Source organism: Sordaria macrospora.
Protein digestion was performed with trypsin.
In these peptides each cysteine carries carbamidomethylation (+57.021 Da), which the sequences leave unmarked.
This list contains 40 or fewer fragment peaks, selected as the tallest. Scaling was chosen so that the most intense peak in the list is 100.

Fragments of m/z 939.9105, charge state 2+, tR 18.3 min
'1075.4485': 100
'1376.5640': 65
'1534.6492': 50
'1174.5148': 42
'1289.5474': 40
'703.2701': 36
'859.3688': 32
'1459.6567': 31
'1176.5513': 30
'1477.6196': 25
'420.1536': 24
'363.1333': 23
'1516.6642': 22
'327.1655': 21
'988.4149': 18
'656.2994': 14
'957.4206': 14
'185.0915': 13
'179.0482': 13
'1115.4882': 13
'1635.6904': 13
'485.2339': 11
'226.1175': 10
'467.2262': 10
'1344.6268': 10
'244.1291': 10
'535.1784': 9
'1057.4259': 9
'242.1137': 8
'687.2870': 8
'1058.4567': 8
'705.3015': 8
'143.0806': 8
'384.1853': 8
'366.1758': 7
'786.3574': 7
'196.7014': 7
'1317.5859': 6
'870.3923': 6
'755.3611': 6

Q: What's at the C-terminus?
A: It is cysteine (C).

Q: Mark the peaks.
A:
y1 179.0482
y3 363.1333
y4 420.1536
y5 535.1784
y7 703.2701
y8 859.3688
y9 988.4149
y10 1075.4485
y11 1174.5148
y12 1289.5474
y13 1376.5640
y14 1477.6196
y15 1534.6492
y16 1635.6904
b2 143.0806
b3 244.1291
b8 705.3015
b12 1176.5513
b14 1344.6268
b15 1459.6567
b16 1516.6642
y10-H2O 1057.4259
b3-H2O 226.1175
b4-H2O 327.1655
b5-H2O 384.1853
b6-H2O 485.2339
b8-H2O 687.2870
b9-H2O 786.3574
internal-PS 185.0915
internal-GPS 242.1137

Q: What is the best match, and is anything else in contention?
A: AATTGTSDVSERPADGPSC - 0.99

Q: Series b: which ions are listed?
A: b2, b3, b8, b12, b14, b15 and b16.